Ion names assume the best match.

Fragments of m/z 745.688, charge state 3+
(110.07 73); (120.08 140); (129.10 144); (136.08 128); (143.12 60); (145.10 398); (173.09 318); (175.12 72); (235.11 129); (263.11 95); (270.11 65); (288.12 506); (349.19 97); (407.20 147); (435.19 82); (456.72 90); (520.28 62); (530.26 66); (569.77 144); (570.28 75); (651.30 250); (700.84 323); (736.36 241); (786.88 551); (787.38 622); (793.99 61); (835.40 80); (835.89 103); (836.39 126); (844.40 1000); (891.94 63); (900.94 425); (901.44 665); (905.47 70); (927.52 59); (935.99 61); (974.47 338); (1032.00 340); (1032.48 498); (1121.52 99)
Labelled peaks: {"y(1)": 175.12, "y(3)": 349.19, "y(7)²⁺": 456.72, "y(9)²⁺": 569.77, "y(10)²⁺": 651.30, "y(11)²⁺": 700.84, "y(12)²⁺": 736.36, "y(13)²⁺": 786.88, "y(14)²⁺": 844.40, "y(15)²⁺": 900.94, "y(16)²⁺": 974.47, "y(17)²⁺": 1032.00, "b(2)": 173.09, "b(3)": 288.12, "b(4)": 435.19, "y(9)-NH3": 1121.52, "y(14)-NH3²⁺": 835.89, "y(15)-H2O²⁺": 891.94, "b(3)-H2O": 270.11, "b(5)-H2O": 530.26, "a(2)": 145.10, "a(4)": 407.20, "internal DF-CO": 235.11, "internal DF": 263.11, "imm F": 120.08, "imm Y": 136.08, "y(13)²⁺+i": 787.38, "y(14)-NH3²⁺+i": 836.39, "y(15)²⁺+i": 901.44}
Interpretation: TADFLDTAVYPEMRFESSR [99%]
Calculated monoisotopic mass: 2234.0314 Da
Backbone bonds with an ion: 12 of 18
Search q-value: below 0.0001
Protein match: Polyisoprenoid-binding protein (C3Y92_03155, A0A4P6HGM1)
Residues the ladder does not order: T1-A2, P11-E12, M13-E16

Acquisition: Sample details: material: cells; genotype: wild type; treatment: electron donor: ethanol; dose: 20 mM; medium: sulfate basal medium with cobalt and vitamin B12; time: mid-exponential phase. The protease here was trypsin. These are HCD spectra acquired on Orbitrap Exploris 480.